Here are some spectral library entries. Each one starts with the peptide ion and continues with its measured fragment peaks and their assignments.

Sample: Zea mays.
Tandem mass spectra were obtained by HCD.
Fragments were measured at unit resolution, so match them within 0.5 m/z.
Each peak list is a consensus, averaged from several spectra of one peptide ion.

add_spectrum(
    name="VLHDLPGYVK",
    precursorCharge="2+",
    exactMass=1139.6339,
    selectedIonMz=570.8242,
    MZ=[465.0,791.5,563.4,129.8,147.1,200.2,185.2,676.5,928.6,253.1,136.1,521.5,350.3,683.4,565.5,508.1,366.2,578.4,228.2,246.3,695.6,741.8,782.5,895.5,155.1,792.5,732.6,649.6,622.1,183.2,597.4,240.2,564.4,885.5,417.3,318.2,251.2,633.4,348.3,929.6,466.3,706.6,201.2,389.3,677.5,409.3,567.5,351.9,332.3,520.4,748.5,299.3,213.3,867.6,157.2,218.2,886.5,550.4,443.4,512.4,138.1,655.5,234.2,546.4],
    relInt=[100,36,36,34,30,28,21,21,21,18,17,14,14,13,13,12,12,12,11,11,11,11,10,9,9,9,9,9,9,8,8,8,8,8,8,8,7,7,7,7,7,7,6,6,6,5,5,5,5,5,5,5,5,5,5,5,5,5,5,4,4,4,4,4],
    ion=["y8++","y7+","y5+","","y1+","","a2+","y6+","y8+","","immonium Y","y9++","b3+","","","","","b5+","y2-H2O+","y2+","","","","b8+","","y7+ 13C","b7+","","","","","","y5+ 13C","","","","","","","y8+ 13C","y4+","","","","y6+ 13C","y3+","","","b3-H2O+","","","","b2+","a8+","","","","a5+","","","","","","y5-NH3+"]
)
How sure: very high, 99%

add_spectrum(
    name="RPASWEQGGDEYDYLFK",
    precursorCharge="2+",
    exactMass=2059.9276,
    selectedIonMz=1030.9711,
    MZ=[746.6,1491.7,1492.7,294.2,1022.6,136.0,570.4,147.1,1084.6,129.4,1446.9,407.4,1252.7,1768.8,724.2,1213.6,626.9,1447.9,855.5,1655.7,727.4,485.3,675.4,1214.6,1349.8,357.3,1253.8,571.4,1767.7,607.5,1654.8,130.2,828.6,737.6,1493.6,211.2,598.4,847.6,228.1,408.3,848.5,1474.7,1085.6,578.5,728.4,356.3,1058.6,276.2,1739.9,827.9,295.3,1033.4,912.6,977.6,1769.9,325.2,747.5,254.1,1376.7,970.6,671.7,627.5,685.4,1196.0],
    relInt=[100,87,86,74,70,65,61,47,40,40,39,36,35,34,32,28,27,26,26,24,23,23,22,21,21,21,21,20,20,20,20,20,19,18,18,17,17,17,17,17,17,16,16,15,15,15,15,15,15,14,14,14,14,13,13,13,13,13,13,13,13,12,12,12],
    ion=["b13++","b13+","b13+ 13C","y2+","","immonium Y","y4+","y1+","b10+","a1+ or y1-H2O+","","y3+","","","","b11+","","","b7+","b14+ 13C","b6+","b9++","","b11+ 13C","","","","y4+ 13C","b15+","b11++","b14+","","","","","","b5+","","","","y6+","b13-NH3+","b10+ 13C","","","","","y2-H2O+","a15+","","","","b8+","y7+","","b3+","","b2+","b12+","","","","y5+",""]
)
How sure: very high, 99%